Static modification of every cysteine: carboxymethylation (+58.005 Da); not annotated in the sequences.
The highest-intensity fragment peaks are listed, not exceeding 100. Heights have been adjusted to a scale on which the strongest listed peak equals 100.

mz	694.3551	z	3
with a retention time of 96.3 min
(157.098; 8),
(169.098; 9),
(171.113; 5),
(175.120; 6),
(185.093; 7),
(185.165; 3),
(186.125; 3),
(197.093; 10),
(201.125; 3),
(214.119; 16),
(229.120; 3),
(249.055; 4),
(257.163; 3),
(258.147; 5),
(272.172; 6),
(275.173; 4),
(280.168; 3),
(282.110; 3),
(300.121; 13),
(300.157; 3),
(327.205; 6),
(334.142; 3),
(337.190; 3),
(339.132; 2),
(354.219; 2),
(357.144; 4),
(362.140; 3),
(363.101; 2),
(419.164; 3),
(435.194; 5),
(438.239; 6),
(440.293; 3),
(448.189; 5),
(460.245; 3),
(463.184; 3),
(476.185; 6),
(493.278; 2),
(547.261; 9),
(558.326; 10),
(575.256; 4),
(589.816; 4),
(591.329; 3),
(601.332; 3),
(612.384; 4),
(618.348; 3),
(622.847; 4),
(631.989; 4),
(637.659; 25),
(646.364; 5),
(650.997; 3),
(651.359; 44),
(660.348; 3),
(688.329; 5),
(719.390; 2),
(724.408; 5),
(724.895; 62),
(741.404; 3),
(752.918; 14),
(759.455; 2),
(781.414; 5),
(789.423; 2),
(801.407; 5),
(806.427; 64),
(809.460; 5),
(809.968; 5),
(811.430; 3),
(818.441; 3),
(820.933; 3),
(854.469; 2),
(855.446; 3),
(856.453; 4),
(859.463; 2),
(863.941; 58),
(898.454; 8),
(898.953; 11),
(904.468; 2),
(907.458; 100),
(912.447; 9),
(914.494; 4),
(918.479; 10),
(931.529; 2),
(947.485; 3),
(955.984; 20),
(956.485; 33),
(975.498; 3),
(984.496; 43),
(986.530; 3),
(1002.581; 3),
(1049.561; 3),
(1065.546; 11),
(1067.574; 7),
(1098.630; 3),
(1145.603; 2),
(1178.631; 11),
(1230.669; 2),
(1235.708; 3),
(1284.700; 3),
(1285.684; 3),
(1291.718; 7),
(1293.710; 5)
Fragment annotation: y1 +R (175.120), y2 +P (272.172), y6 (818.441), y7 +L (931.529), y9 2+ +IA (558.326), y10 2+ +E (622.847), y11 2+ +G (651.359), y12 2+ +F (724.895), y13 2+ +Y (806.427), y14 2+ +D (863.941), y15 2+ +S (907.458), y16 2+ +P (955.984), y16 3+ (637.659), y17 2+ +G (984.496), b2 +LG (171.113), y5-NH3 (688.329), y6-NH3 (801.407), y7-NH3 (914.494), y9-NH3 (1098.630), y15-H2O 2+ (898.454), y15-NH3 2+ (898.953), y17-H2O 2+ (975.498), b4-H2O (337.190), PS-CO internal (157.098), PS internal (185.093), PSD-H2O internal (282.110), PSD internal (300.121), GEI internal (300.157), FGE internal (334.142), GPSD internal (357.144), PSDY internal (463.184), y16 2+ M+1 (956.485)
Suggested sequence: LGPSDYFGEIALLM(diox)NRPR
How sure: fairly confident
Calculated monoisotopic mass: 2080.0412 Da
Intensity explained: 65%
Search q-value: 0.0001
Neutral mass: 2080.043 Da
Order not shown by the fragments: I10-A11, L13-R16

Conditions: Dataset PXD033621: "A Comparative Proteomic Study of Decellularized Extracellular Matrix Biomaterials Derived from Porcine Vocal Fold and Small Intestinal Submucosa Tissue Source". Taxonomy: Sus scrofa. Recorded for this sample: material: small intestinal submucosa; treatment: decellularized (commercial). Protein digestion was performed with trypsin. Source instrument: Orbitrap Fusion.